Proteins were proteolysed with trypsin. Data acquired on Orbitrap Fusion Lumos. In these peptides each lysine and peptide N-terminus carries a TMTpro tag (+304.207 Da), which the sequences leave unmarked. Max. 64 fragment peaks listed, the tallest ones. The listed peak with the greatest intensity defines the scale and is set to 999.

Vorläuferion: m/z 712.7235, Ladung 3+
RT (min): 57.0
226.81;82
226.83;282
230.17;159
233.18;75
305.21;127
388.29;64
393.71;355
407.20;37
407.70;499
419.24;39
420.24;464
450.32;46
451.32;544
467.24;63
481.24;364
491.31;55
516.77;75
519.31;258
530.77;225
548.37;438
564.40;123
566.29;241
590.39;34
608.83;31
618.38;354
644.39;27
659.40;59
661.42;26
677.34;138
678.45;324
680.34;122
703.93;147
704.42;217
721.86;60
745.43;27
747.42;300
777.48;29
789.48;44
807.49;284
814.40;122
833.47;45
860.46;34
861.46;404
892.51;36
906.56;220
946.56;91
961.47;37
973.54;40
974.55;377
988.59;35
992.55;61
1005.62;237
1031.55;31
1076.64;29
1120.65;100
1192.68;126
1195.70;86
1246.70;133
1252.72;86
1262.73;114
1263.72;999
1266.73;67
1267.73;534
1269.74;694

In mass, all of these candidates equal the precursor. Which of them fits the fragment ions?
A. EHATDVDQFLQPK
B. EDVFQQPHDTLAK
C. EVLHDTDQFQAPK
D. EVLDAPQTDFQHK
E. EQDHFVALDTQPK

EQDHFVALDTQPK, candidate E. Counting the matched b and y ions gives 2 for A, 1 for B, 3 for C, 1 for D and 13 for E.

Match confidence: secure
Interpreted peaks: tag ion = 305.21, b4(2+) = 407.70, y1 = 451.32, b5(2+) = 481.24, b6(2+) = 530.77, y2 = 548.37, b7(2+) = 566.29, y3-17 = 659.40, b3 = 677.34, b9(2+) = 680.34, b10-18(2+) = 721.86, y4 = 777.48, b4 = 814.40, y5 = 892.51, b5 = 961.47, y7 = 1076.64
Looks chimeric with: DVVENIK, charge 2, m/z 712.93; its peaks: b2 = 519.31, y2 = 564.40, b3 = 618.38, y3 = 678.45, b4 = 747.42, y4 = 807.49, b5 = 861.46, y5 = 906.56, b6 = 974.55, y6 = 1005.62